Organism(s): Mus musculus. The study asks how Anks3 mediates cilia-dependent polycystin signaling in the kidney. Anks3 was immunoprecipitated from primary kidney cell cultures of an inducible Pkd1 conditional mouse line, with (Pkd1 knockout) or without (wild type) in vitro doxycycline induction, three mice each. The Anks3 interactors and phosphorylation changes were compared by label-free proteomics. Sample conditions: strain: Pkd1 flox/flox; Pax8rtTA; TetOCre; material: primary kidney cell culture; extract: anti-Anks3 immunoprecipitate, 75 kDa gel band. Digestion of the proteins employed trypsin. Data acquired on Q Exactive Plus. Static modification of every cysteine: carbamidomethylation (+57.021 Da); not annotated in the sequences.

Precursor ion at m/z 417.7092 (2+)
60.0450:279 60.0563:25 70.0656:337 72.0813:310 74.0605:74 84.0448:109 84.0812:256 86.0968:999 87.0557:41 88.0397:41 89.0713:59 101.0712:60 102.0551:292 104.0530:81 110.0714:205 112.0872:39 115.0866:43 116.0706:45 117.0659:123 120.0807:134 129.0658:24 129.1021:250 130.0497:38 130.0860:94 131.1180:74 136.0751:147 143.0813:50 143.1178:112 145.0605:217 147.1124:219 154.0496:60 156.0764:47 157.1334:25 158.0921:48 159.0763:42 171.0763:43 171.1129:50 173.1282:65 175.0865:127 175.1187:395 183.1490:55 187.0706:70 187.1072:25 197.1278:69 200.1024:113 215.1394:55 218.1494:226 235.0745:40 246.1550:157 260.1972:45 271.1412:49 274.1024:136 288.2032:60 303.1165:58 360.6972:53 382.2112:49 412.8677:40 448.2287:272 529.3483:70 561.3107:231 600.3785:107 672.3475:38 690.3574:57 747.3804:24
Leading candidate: SGEIW[+15.9949]AR, probability 90%
Modified residues: oxidation on W5; Molecular formula: C36H55N11O12; Calculated mass: 833.4032 Da; Error: +0.8 ppm
Fragment annotation: 175.1187 = y1; 246.1550 = y2; 448.2287 = y3; 561.3107 = y4; 690.3574 = y5; 747.3804 = y6; 145.0605 = b2; 274.1024 = b3; 158.0921 = y1-17; 672.3475 = y5-18; 60.0450 = a1; 117.0659 = a2; 84.0448 = E-18 immonium; 86.0968 = L/I immonium; 102.0551 = E immonium; 112.0872 = R-17 immonium